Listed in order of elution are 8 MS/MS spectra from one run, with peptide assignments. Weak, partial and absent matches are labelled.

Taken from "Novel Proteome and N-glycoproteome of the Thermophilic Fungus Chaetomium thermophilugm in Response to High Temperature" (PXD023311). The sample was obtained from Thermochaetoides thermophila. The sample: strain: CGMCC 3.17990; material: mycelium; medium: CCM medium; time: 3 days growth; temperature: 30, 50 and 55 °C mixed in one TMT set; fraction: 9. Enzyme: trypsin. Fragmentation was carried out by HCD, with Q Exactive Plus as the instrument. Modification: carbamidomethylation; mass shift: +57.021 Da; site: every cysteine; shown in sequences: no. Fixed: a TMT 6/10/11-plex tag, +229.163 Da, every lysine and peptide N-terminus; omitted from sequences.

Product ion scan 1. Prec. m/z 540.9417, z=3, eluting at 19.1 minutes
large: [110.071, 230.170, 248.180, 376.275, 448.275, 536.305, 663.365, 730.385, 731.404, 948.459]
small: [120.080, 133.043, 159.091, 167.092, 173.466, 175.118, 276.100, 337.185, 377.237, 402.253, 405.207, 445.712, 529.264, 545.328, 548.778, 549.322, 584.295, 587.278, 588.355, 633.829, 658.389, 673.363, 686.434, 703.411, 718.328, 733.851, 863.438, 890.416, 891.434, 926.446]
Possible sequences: {"FAPWCGHCK": "confident, 99%"}
Elemental formula: C68[13C]8H111N17[15N]2O16S2
Matched intensity: 61%
Bonds covered: 8 of 8
What each peak is: H immonium at 110.07 | F immonium at 120.08 | C(cam) immonium at 133.04 | W immonium at 159.09 | intact tag at 230.17 | y3²⁺ at 337.19 | y1 at 376.28 | b1 at 377.24 | y5²⁺ at 445.71 | b2 at 448.28 | y2 at 536.31 | b3 at 545.33 | y7²⁺ at 587.28 | y3 at 673.36 | a4 at 703.41 | y4 at 730.39 | b4 at 731.40 | a5 at 863.44 | y5 at 890.42 | b5 at 891.43 | b6 at 948.46

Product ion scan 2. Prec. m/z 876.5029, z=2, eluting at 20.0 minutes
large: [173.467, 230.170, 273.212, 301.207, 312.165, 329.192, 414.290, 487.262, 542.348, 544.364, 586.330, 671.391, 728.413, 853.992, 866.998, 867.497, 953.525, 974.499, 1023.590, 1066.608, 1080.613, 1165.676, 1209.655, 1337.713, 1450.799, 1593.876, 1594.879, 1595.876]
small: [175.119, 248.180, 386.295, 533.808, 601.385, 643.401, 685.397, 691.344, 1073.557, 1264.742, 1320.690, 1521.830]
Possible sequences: {"ALQEGPQIVVGTPGR isolated at M+1": "confident, 99%"}
Elemental formula: C74[13C]4H132N21[15N]O23
Matched intensity: 73%
Bonds covered: 11 of 14
What each peak is: y1 at 175.12 | intact tag at 230.17 | a1 at 273.21 | b1 at 301.21 | y3-NH3 at 312.17 | y3 at 329.19 | a2 at 386.30 | b2 at 414.29 | y5 at 487.26 | b3 at 542.35 | y6 at 586.33 | a4 at 643.40 | b4 at 671.39 | y7 at 685.40 | b5 at 728.41 | parent-H2O²⁺ at 867.00 | parent-NH3²⁺ at 867.50 | b7 at 953.53 | y10 at 1023.59 | b8 at 1066.61 | y11 at 1080.61 | b9 at 1165.68 | y12 at 1209.66 | b10 at 1264.74 | y13-NH3 at 1320.69 | y13 at 1337.71 | y14 at 1450.80

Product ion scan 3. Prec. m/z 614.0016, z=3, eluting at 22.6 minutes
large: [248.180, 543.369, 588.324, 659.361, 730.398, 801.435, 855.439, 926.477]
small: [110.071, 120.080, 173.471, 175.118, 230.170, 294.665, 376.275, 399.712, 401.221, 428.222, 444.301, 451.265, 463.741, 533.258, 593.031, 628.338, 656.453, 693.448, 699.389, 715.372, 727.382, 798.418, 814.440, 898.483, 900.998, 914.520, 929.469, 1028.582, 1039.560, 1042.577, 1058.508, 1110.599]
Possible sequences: {"Q(-nh3)EASVAGAIAAAHYIR": "likely, 70%", "something unlisted": "unlikely, 30%"}
What each peak is: H immonium at 110.07 | y1 at 175.12 | intact tag at 230.17 | y4²⁺ at 294.67 | y7²⁺ at 401.22 | y3 at 451.27 | y4 at 588.32 | y5 at 659.36 | a5 at 699.39 | b5 at 727.38 | y6 at 730.40 | b6 at 798.42 | y7 at 801.44 | b7 at 855.44 | a8 at 898.48 | y8 at 914.52 | b8 at 926.48 | b9 at 1039.56 | y10 at 1042.58 | b10 at 1110.60

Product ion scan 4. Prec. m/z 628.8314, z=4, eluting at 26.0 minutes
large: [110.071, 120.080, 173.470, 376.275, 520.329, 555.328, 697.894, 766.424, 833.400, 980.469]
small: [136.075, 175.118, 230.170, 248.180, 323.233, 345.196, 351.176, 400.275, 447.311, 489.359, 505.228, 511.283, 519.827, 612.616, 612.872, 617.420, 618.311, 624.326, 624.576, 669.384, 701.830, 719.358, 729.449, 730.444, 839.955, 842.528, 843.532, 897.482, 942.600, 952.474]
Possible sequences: {"N(deam)CLTNFHGLDFTTDKLR isolated at M+1": "likely, 65%", "something unlisted": "unlikely, 35%"}
What each peak is: H immonium at 110.07 | F immonium at 120.08 | y1 at 175.12 | intact tag at 230.17 | y3²⁺ at 323.23 | b1 at 345.20 | b2 at 505.23 | y11³⁺ at 511.28 | y7²⁺ at 555.33 | b3 at 618.31 | parent-NH3⁴⁺ at 624.33 | parent-NH3⁴⁺ isotope at 624.58 | y9²⁺ at 669.38 | y10²⁺ at 697.89 | b10²⁺ at 701.83 | b4 at 719.36 | y11²⁺ at 766.42 | b5 at 833.40 | y12²⁺ at 839.96 | a6 at 952.47 | b6 at 980.47

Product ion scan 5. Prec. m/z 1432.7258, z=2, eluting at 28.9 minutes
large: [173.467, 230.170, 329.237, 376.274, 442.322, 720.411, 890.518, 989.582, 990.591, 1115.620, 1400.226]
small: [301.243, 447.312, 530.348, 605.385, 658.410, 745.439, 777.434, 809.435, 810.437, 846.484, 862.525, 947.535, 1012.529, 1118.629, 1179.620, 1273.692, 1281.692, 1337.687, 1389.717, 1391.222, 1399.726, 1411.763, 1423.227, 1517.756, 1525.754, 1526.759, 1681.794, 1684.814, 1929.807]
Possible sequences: {"VLYDGLVEYEDGTPATTSQM(ox)AK isolated at M+2": "confident, 99%"}
Elemental formula: C120[13C]8H202N26[15N]2O43S
Matched intensity: 81%
Bonds covered: 14 of 21
What each peak is: intact tag at 230.17 | a1 at 301.24 | b1 at 329.24 | y1 at 376.27 | b2 at 442.32 | y2 at 447.31 | y3-CH4SO at 530.35 | b3 at 605.39 | y4-CH4SO at 658.41 | b4 at 720.41 | y5-CH4SO at 745.44 | b5 at 777.43 | y5 at 809.44 | y5 isotope at 810.44 | y6-CH4SO at 846.48 | a6 at 862.53 | b6 at 890.52 | y7-CH4SO at 947.54 | b7 at 989.58 | b7 isotope at 990.59 | y9-CH4SO at 1115.62 | b8 at 1118.63 | y9 at 1179.62 | y11-CH4SO at 1273.69 | b9 at 1281.69 | y11 at 1337.69 | parent-CH4SO²⁺ at 1399.73 | parent-CH4SO²⁺ isotope at 1400.23 | y13-CH4SO at 1517.76 | b11 at 1525.75 | b11 isotope at 1526.76

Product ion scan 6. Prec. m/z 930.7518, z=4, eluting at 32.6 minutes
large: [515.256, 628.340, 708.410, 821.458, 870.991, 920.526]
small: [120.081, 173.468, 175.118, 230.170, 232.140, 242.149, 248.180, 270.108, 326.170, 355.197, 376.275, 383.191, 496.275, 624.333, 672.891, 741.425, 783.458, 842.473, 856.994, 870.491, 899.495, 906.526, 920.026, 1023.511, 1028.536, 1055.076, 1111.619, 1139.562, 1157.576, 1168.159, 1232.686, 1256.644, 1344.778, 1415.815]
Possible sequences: {"DGTLKEIEAPEVVPGDILQ(deam)VEEGTIIPADGR": "likely, 80%", "DGTLKEIEAPEVVPGDILQVEEGTIIPADGR isolated at M+1": "unlikely, 10%"}
The 1 Da shift has two readings: isotope or deamidation.
What each peak is (best match): y1 at 175.12 | intact tag at 230.17 | y2 at 232.14 | internal PGD at 270.11 | internal PEV at 326.17 | internal PGDI at 383.19 | internal PGDIL at 496.28 | y5 at 515.26 | y6 at 628.34 | b8²⁺ at 672.89 | b9²⁺ at 708.41 | y7 at 741.43 | b11²⁺ at 821.46 | y8 at 842.47 | b12²⁺ at 870.99 | y9 at 899.50 | b13²⁺ at 920.53 | y10 at 1028.54 | b16²⁺ at 1055.08 | b17²⁺ at 1111.62 | y11-H2O at 1139.56 | y11 at 1157.58 | b18²⁺ at 1168.16 | b19²⁺ at 1232.69 | y12 at 1256.64 | b8 at 1344.78 | b9 at 1415.82

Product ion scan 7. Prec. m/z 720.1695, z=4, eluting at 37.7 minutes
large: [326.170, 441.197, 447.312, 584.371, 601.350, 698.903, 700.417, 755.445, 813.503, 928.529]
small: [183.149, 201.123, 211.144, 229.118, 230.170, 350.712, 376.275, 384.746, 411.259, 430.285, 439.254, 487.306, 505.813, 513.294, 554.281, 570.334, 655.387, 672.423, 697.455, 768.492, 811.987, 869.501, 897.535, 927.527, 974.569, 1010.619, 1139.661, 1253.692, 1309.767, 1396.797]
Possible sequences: {"SLGNVIDPLDIISGIELEALHAK isolated at M+2": "confident, 99%"}
Elemental formula: C124[13C]8H221N29[15N]2O39
Matched intensity: 96%
Bonds covered: 19 of 22
What each peak is: internal PL-CO at 183.15 | internal IS at 201.12 | internal PL at 211.14 | internal ID at 229.12 | intact tag at 230.17 | internal IDP at 326.17 | y1 at 376.28 | y5²⁺ at 384.75 | b2 at 430.29 | internal IDPL at 439.25 | internal DPLD at 441.20 | y2 at 447.31 | b3 at 487.31 | y7²⁺ at 505.81 | y8²⁺ at 570.33 | y3 at 584.37 | b4 at 601.35 | y10²⁺ at 655.39 | a5 at 672.42 | y4 at 697.46 | y11²⁺ at 698.90 | b5 at 700.42 | y12²⁺ at 755.45 | y5 at 768.49 | y13²⁺ at 811.99 | b6 at 813.50 | y14²⁺ at 869.50 | y6 at 897.54 | b7 at 928.53 | y16²⁺ at 974.57 | y7 at 1010.62 | y8 at 1139.66 | b10 at 1253.69 | y10 at 1309.77 | y11 at 1396.80

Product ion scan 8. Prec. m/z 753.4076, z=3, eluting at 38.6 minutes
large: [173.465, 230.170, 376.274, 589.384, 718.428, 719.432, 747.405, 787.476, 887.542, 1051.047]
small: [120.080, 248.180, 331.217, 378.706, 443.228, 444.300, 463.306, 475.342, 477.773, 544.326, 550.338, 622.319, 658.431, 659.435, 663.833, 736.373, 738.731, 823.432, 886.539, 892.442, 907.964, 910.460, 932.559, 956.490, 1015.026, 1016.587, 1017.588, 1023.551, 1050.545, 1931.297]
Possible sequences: {"TITLEVESSDTIENVK with a sodium ion in place of a proton (+21.982 Da) (unlocalised)": "probable, 90%"}
What each peak is: intact tag at 230.17 | b1 at 331.22 | y1 at 376.27 | b2 at 444.30 | y2 at 475.34 | y3 at 589.38 | y9²⁺ at 622.32 | b4 at 658.43 | y4 at 718.43 | y11²⁺ at 736.37 | parent-H2O³⁺ at 747.41 | b5 at 787.48 | b6 at 886.54 | y14²⁺ at 907.96 | y6 at 932.56